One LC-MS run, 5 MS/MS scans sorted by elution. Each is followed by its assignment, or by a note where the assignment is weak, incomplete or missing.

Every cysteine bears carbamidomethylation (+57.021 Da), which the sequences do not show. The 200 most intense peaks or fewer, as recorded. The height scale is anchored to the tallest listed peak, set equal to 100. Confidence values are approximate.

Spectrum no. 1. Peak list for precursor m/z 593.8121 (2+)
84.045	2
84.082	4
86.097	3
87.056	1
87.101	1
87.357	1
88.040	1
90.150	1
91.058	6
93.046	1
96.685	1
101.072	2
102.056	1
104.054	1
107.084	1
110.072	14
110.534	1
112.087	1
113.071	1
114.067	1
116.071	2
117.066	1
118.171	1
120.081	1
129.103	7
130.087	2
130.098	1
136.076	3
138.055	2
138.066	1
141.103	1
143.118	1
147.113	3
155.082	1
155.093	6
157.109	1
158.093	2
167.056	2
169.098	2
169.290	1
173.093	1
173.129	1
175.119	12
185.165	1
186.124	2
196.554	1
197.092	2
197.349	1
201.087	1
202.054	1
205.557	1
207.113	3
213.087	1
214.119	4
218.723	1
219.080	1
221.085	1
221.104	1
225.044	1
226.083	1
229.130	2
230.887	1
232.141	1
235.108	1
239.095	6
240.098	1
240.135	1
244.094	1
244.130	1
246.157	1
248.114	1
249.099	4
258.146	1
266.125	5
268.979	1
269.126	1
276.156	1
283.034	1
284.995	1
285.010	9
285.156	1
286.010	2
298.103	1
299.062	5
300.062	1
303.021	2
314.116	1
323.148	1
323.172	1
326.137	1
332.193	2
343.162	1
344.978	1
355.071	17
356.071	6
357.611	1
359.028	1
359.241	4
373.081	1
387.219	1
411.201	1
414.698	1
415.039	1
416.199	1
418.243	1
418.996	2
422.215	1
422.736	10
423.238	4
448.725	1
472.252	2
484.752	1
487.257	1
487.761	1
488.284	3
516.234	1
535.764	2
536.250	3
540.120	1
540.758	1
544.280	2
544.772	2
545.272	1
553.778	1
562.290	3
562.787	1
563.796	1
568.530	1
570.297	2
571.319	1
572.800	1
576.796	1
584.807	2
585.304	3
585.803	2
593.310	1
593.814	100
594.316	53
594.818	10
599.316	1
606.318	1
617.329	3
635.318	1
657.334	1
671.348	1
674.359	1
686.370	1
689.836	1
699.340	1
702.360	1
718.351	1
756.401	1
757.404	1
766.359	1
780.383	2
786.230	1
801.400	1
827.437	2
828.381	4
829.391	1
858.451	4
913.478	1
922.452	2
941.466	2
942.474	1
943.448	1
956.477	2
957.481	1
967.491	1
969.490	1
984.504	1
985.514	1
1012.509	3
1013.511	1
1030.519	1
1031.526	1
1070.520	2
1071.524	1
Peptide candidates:
1) VNEAREELAR - 99%
Modifications: none
Formula: C48H83N17O18
Error: -0.5 ppm
Taxon: Sparus aurata
Matched peaks: parent 2+ 593.814 | parent 2+ iso1 594.316 | y1 175.119 | parent 2+ iso2 594.818 | y7 2+ 422.736 | b7 828.381 | y7 2+ iso1 423.238 | b2 214.119 | y3 359.241 | immonium L/I 86.097 | y5 617.329 | parent-NH3 2+ 585.304 | b9 1012.509 | y4 488.284 | a2 186.124 | y1-NH3 158.093 | y9-NH3 1070.520 | immonium E-H2O 84.045 | y7-NH3 827.437 | parent-NH3 2+ iso1 585.803 | b8 941.466 | y9 2+ 544.280 | y2-NH3 229.130 | y8-NH3 956.477 | parent-H2O 2+ 584.807 | b5 570.297 | y9-NH3 2+ 535.764 | b2-NH3 197.092 | b3 343.162 | b9 iso1 1013.511 | y6-NH3 756.401 | b7 iso1 829.391 | immonium R-NH3 112.087 | y6-NH3 iso1 757.404 | immonium E 102.056 | y8 2+ iso1 487.761 | y6 2+ 387.219 | y2 246.157 | y8-NH3 iso1 957.481 | y8 2+ 487.257 | y5-H2O 599.316 | a6 671.348 | y9-NH3 iso1 1071.524 | a8 913.478 | y1-H2O 157.109 | b6 699.340 | b8 iso1 942.474 | b7 2+ 414.698 | b3-NH3 326.137 | immonium L/I iso1 87.101 | immonium N 87.056

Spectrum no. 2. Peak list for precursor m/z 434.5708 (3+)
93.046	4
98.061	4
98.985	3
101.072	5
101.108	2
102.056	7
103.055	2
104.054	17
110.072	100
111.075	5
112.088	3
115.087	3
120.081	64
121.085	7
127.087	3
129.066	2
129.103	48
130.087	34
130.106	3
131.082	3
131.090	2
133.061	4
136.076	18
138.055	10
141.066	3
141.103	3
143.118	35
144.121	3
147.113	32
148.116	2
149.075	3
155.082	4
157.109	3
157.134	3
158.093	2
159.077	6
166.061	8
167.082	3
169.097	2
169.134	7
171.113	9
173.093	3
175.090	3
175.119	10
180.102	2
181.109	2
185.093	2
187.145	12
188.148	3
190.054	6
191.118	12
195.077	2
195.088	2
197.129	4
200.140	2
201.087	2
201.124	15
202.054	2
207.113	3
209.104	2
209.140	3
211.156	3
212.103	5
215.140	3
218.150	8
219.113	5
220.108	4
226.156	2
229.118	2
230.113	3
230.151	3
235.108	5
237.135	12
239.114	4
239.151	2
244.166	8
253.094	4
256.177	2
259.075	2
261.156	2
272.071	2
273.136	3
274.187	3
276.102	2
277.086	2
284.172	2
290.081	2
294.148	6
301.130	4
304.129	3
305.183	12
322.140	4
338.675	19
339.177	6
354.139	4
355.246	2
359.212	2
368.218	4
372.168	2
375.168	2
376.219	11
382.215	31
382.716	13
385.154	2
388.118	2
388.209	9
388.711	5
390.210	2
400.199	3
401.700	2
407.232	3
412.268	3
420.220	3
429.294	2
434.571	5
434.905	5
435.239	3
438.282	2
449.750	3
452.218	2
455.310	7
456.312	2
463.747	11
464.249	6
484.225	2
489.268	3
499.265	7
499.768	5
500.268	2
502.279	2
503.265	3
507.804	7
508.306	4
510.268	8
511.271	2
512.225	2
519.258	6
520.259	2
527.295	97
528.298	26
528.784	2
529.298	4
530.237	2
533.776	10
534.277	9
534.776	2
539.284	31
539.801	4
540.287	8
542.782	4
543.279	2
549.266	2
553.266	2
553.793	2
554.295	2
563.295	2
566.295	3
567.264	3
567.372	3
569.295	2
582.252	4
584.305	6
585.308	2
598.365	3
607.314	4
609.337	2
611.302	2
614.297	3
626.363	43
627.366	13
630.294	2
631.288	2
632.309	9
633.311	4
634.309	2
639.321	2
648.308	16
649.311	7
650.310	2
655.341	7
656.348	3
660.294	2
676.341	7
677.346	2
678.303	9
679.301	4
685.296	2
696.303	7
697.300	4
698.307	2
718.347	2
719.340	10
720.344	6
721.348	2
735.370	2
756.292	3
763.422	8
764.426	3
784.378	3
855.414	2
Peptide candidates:
1) RVVGDVHYASAK - 99%
Modifications: none
Formula: C57H92N18O17
Error: +1.4 ppm
Taxon: Sparus aurata
Matched peaks: immonium H 110.072 | b5 527.295 | b2-NH3 2+ 120.081 | y1-H2O 129.103 | b6 626.363 | y1-NH3 130.087 | y1 147.113 | b7 2+ 382.215 | y5 539.284 | b5 iso1 528.298 | y6 2+ 338.675 | immonium Y 136.076 | y2-NH3 201.124 | b7 2+ iso1 382.716 | b6 iso1 627.366 | y3 305.183 | internal-VH 237.135 | y4 376.219 | b8 2+ 463.747 | b10-H2O 2+ 533.776 | y7 2+ 388.209 | b10-H2O 2+ iso1 534.277 | y2 218.150 | b7 763.422 | y5 iso1 540.287 | b5-NH3 510.268 | b9 2+ 499.265 | y6 676.341 | b8 2+ iso1 464.249 | internal-AS 159.077 | y6 2+ iso1 339.177 | internal-YA 235.108 | parent 3+ 434.571 | internal-ASA-H2O 212.103 | b9 2+ iso1 499.768 | y7 2+ iso1 388.711 | immonium H iso1 111.075 | parent 3+ iso1 434.905 | internal-HY 301.130 | b10 2+ 542.782 | b5 iso2 529.298 | internal-YAS 322.140 | b7 iso1 764.426 | internal-AS-CO 131.082 | internal-VHY 400.199 | internal-YAS-H2O 304.129 | parent 3+ iso2 435.239 | internal-VH-CO 209.140 | internal-HY-CO 273.136 | internal-AS-H2O 141.066 | a6 598.365 | immonium R-NH3 112.088 | internal-ASA 230.113 | internal-YA-CO 207.113 | b4 412.268 | y1-H2O iso1 130.106 | immonium K 101.108 | y4-NH3 2+ 180.102 | internal-HYA 372.168 | y2-H2O 200.140 | b5-NH3 iso1 511.271 | b6-NH3 609.337 | y1 iso1 148.116 | y1-NH3 iso1 131.090 | b10 2+ iso1 543.279 | b11-H2O 2+ 569.295 | b2-NH3 239.151 | y6 iso1 677.346 | b3 355.246 | b9 2+ iso2 500.268 | b10-H2O 2+ iso2 534.776 | b2 256.177
Looks chimeric with: DITHDPATGTM[+15.9949]K (3+, m/z 434.87): b2 229.118 | y2 294.148 | y4 452.218 | y5 553.266 | b5 582.252 | b6 679.301

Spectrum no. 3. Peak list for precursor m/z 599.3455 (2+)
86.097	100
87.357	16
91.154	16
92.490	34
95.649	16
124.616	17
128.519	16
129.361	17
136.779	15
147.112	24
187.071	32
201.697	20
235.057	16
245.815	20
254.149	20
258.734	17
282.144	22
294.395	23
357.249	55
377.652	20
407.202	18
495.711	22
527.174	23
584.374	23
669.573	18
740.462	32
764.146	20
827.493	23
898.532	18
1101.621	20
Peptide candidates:
1) EGIASGVVQPLK - 99%
Modifications: none
Formula: C53H92N14O17
Error: -0.0 ppm
Taxon: Sparus aurata
Matched peaks: immonium L/I 86.097 | y3 357.249 | y7 740.462 | b2 187.071 | y1 147.112 | y5 584.374 | y8 827.493 | b3-H2O 282.144 | y9 898.532

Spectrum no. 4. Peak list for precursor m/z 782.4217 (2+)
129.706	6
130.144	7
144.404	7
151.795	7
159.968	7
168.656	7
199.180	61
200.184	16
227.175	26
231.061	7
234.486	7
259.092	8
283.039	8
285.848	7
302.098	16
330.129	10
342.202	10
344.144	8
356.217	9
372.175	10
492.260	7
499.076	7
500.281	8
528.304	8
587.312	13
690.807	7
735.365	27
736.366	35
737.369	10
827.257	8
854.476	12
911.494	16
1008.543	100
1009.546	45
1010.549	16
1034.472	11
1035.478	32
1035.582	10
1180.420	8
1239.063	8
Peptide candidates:
1) IIEEAPGPGISPEVR - 99%
Modifications: none
Formula: C69H114N18O23
Error: -1.0 ppm
Taxon: Sparus aurata
Matched peaks: y10 1008.543 | a2 199.180 | y10 iso1 1009.546 | b2 227.175 | y10 iso2 1010.549 | a2 iso1 200.184 | y9 911.494 | y5 587.312 | y8 854.476 | internal-EEA 330.129 | internal-IEE 372.175 | b3 356.217 | internal-EE 259.092 | y4 500.281

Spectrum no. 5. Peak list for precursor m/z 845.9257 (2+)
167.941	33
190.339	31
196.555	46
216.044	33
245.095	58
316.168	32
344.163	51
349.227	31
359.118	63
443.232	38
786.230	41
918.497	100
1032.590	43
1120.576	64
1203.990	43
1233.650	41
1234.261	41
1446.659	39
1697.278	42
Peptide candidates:
1) EDNVMAITSALQTAAR - 60%
Matched peaks: y9 918.497 | b3 359.118 | y12 1233.650 | internal-MAI 316.168

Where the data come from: The material is from Sparus aurata. Peptides were generated by digestion with trypsin. MS instrument: Q Exactive.